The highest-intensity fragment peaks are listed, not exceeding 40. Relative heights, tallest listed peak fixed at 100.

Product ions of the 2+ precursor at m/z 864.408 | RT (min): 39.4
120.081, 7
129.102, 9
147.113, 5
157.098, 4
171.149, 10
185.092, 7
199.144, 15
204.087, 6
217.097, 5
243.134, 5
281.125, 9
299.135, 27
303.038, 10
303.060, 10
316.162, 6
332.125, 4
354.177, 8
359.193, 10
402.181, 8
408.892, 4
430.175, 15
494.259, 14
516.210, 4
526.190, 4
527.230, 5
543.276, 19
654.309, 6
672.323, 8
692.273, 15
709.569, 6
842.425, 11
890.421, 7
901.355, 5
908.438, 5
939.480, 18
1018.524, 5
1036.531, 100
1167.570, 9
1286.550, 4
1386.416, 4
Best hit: FDPSNMPPGIEPSPDK, probability 99%
Theoretical neutral mass: 1726.7872 Da
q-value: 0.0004
Protein match: Catalase (CAT, P00432)
Taxon: Bos taurus
Precursor neutral mass: 1726.801 Da
Specificity: one end was not made by the enzyme
What each peak is: 120.08 [imm(F)] | 129.10 [y(1)-H2O] | 147.11 [y(1)] | 157.10 [int. PS-CO] | 185.09 [int. PS] | 243.13 [int. IE] | 281.13 [int. PSN-H2O] | 299.14 [int. PSN] | 359.19 [y(3)] | 430.18 [int. PSNM] | 494.26 [int. PPGIE] | 527.23 [int. PSNMP] | 543.28 [y(5)] | 654.31 [y(6)-H2O] | 672.32 [y(6)] | 692.27 [b(6)] | 842.43 [y(8)] | 939.48 [y(9)] | 1018.52 [y(10)-H2O] | 1036.53 [y(10)] | 1167.57 [y(11)]

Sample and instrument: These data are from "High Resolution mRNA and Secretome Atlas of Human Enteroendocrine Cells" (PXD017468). Sample species: Homo sapiens. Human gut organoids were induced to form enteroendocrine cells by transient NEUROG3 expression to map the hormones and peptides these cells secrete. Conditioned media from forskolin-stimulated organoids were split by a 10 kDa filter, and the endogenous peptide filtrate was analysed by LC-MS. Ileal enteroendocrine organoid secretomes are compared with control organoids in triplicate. Conditions of this sample: material: organoid conditioned medium; treatment: forskolin; dose: 10 µM; time: 24 h secretion after 5 days differentiation; extract: 10 kDa filtrate, endogenous peptides. Enzyme used for proteolysis: trypsin. Instrument = Q Exactive HF; fragmentation = HCD.